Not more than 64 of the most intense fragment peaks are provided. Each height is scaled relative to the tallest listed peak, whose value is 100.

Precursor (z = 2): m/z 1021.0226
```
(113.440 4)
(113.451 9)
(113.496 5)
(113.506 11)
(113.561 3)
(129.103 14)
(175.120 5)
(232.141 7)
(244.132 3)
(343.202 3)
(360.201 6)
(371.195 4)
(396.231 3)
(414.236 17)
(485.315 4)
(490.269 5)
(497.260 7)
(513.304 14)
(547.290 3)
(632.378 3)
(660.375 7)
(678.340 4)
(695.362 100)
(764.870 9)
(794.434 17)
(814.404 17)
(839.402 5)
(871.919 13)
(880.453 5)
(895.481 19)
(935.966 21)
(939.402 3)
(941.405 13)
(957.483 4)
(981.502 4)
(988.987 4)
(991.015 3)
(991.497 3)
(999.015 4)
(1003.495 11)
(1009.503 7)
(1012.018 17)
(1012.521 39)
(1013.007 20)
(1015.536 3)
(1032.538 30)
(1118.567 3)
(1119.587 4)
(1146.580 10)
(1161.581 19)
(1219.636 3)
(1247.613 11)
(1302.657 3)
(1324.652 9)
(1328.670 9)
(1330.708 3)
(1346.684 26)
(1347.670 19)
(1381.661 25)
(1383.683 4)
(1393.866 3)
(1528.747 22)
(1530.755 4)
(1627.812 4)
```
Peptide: AVKDVFGYEHTVPTHQGR [99%]
Calculated mass: 2040.0177 Da | Error: +6.3 ppm | Taxon: Nitratidesulfovibrio vulgaris | Stretches of unproven order: A1-V2, P13-T14
Peak identities: y6 = 695.362, precursor-H2O 2+ M+1 = 1012.521, y9 = 1032.538, b12 = 1346.684, y12 = 1381.661, y13 = 1528.747, y16 2+ = 935.966, y8 = 895.481, y10 = 1161.581, b4 = 414.236, precursor-H2O 2+ = 1012.018, y14 2+ = 814.404, y7 = 794.434, b5 = 513.304, y15 2+ = 871.919, b11 = 1247.613, y11 = 1324.652, y13 2+ = 764.870, b12-H2O = 1328.670, b6 = 660.375, b9 = 1009.503, y2 = 232.141, y4 = 497.260, y3 = 360.201, b8 = 880.453, y1 = 175.120, int(KDVF) = 490.269, y14 = 1627.812, a9 = 981.502, y6-NH3 = 678.340, int(KD) = 244.132, int(VKD) = 343.202, b9-H2O = 991.497, b4-H2O = 396.231, a6 = 632.378

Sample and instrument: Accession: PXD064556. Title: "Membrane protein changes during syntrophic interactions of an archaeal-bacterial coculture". The study covers Nitratidesulfovibrio vulgaris str. Hildenborough and Methanococcus maripaludis S2. The sample: material: whole cells; medium: CCMA medium, anaerobic, 37 °C; time: stationary phase. The digest was prepared with trypsin. Instrument: Orbitrap Exploris 480 (fragmentation by HCD).